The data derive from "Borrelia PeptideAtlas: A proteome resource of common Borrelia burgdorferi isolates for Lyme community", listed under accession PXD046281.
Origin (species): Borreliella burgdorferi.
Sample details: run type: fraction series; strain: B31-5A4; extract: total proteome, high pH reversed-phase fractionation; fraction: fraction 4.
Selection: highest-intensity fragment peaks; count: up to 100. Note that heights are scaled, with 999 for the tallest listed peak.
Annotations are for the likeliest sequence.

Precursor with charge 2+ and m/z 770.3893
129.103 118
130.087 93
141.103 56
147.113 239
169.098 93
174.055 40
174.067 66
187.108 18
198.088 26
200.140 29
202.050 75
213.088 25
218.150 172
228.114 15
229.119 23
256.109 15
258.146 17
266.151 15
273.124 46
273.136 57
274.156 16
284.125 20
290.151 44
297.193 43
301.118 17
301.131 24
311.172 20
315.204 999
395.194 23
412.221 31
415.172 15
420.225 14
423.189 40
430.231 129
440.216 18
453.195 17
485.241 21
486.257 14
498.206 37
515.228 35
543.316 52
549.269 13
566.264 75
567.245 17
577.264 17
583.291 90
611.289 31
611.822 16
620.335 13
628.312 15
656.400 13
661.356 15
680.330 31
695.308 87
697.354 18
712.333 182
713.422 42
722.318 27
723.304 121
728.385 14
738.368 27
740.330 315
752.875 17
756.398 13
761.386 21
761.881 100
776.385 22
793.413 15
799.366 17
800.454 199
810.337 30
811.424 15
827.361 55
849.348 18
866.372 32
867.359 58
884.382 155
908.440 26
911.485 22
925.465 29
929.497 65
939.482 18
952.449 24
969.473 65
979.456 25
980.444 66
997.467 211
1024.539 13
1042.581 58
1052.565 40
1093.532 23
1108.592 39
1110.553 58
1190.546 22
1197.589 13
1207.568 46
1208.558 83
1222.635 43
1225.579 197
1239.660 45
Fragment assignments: none made
First choice: unassigned
Neutral mass: 1538.764 Da